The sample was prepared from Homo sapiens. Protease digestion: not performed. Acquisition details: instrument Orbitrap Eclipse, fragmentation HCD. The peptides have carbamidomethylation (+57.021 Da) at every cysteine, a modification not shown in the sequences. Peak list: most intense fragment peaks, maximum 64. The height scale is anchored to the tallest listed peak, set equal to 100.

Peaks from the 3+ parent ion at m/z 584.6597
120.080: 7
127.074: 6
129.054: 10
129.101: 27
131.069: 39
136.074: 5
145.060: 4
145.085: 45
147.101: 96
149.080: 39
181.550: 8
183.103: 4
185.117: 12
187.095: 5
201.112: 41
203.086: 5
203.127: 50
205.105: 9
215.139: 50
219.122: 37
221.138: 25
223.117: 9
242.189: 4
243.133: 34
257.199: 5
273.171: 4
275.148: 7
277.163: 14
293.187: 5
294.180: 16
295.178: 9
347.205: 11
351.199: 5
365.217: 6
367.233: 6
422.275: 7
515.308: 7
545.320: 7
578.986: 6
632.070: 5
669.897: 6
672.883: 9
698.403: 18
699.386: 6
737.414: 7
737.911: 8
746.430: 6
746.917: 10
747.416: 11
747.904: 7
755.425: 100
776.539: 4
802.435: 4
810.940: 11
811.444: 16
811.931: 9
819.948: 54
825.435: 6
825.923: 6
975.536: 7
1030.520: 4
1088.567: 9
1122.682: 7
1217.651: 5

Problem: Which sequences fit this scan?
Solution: IENGSEFAQKLLKKF
How sure: almost certain, 99%
Other possibilities: none found

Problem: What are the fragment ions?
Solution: y13++ 755.425, y14++ 819.948, y3-NH3++ 203.127, a2+ 215.139, b2+ 243.133, y12++ 698.403, y2+ 294.180, y14-H2O++ 13C 811.444, y14-H2O++ 810.940, y13-NH3++ 13C 747.416, y13-NH3++ 746.917, F immonium 120.080, y3+ 422.275, y13-H2O++ 746.430, y11++ 669.897, parent-NH3+++ 578.986, y6+ 776.539

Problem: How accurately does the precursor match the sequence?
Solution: Theory gives m/z 584.6612; the error is then -2.6 ppm.

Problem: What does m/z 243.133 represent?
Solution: The peak at m/z 243.133 is b2+: the first 2 residues (IE), charge 1+.

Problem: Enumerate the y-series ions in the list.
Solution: y2, y3, y6, y11, y12, y13 and y14.

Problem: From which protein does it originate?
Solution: Extracellular glycoprotein lacritin (LACRT, Q9GZZ8), residues 117 to 131.